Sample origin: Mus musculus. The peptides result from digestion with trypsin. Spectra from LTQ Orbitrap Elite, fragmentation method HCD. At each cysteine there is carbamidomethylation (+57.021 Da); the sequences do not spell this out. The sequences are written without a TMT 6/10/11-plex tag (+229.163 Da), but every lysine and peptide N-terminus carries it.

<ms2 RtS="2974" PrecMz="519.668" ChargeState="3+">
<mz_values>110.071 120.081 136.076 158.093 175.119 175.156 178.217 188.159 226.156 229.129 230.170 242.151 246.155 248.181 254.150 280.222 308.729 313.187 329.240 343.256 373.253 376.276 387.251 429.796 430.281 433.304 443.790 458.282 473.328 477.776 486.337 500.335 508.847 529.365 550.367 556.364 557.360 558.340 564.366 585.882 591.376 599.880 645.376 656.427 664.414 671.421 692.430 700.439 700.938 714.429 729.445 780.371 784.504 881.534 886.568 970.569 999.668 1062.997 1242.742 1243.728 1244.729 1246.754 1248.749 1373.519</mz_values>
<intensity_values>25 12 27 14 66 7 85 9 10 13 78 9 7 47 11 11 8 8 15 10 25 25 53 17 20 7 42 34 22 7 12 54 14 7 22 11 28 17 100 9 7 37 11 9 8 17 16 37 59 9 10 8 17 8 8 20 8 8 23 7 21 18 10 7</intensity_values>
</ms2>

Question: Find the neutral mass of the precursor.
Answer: 1555.982 Da. Working: subtract the proton mass 1.00728 from the m/z, then multiply by 3.

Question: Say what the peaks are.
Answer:
- y1-17, 158.093
- y1, 175.119
- y2-17, 229.129
- tag ion, 230.170
- y2, 246.155
- internal-LQA, 313.187
- b3(2+), 387.251
- y4, 430.281
- b4(2+), 443.790
- b5(2+), 500.335
- y5, 558.340
- b6(2+), 564.366
- b7-17(2+), 591.376
- b7(2+), 599.880
- b8(2+), 656.427
- y6, 671.421
- y7, 784.504
- b4, 886.568
- y9, 970.569
- b5, 999.668

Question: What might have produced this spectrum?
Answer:
1) KGELLQALAR (firm)

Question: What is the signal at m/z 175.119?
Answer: m/z 175.119 corresponds to y1, i.e. the last residue (R), charge 1+.

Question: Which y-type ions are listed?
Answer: y1, y2, y4, y5, y6, y7 and y9.

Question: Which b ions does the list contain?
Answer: b3, b4, b5, b6, b7 and b8.

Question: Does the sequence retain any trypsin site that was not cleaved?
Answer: Yes, 1: after K1.